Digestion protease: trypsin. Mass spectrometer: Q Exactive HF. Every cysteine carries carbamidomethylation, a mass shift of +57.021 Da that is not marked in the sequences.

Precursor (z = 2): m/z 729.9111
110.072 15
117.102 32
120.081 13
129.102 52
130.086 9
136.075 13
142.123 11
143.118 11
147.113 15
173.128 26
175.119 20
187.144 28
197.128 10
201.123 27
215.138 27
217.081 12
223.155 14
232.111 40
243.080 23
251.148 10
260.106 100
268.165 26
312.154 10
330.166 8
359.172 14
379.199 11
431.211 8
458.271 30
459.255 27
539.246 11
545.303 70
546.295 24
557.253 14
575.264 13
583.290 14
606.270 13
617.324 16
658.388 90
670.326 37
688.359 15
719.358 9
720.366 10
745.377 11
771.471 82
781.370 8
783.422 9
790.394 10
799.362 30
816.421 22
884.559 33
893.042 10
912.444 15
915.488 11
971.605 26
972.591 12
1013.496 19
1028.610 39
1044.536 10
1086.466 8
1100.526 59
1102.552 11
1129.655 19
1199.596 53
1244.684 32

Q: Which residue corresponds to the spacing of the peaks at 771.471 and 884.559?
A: The gap amounts to 113.088; the matching residue is leucine or isoleucine (L/I) at residue mass 113.084.

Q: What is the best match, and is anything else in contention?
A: ITDTGSLIISPVSR, 0.99

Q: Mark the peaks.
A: 175.119: y1+ | 458.271: y4+ | 545.303: y5+ | 658.388: y6+ | 771.471: y7+ | 884.559: y8+ | 1028.610: y10+ | 1129.655: y11+ | 1244.684: y12+ | 215.138: b2+ | 330.166: b3+ | 431.211: b4+ | 575.264: b6+ | 197.128: b2-H2O+ | 312.154: b3-H2O+ | 557.253: b6-H2O+ | 783.422: b8-H2O+ | 187.144: a2+
Probably co-isolated: VCVSTIESGFMTK, charge 2, m/z 729.85; its peaks: 147.113: y1+ | 260.106: b2+ | 359.172: b3+ | 379.199: y3+ | 583.290: y5+ | 670.326: y6+ | 799.362: y7+ | 912.444: y8+ | 1013.496: y9+ | 1100.526: y10+ | 1199.596: y11+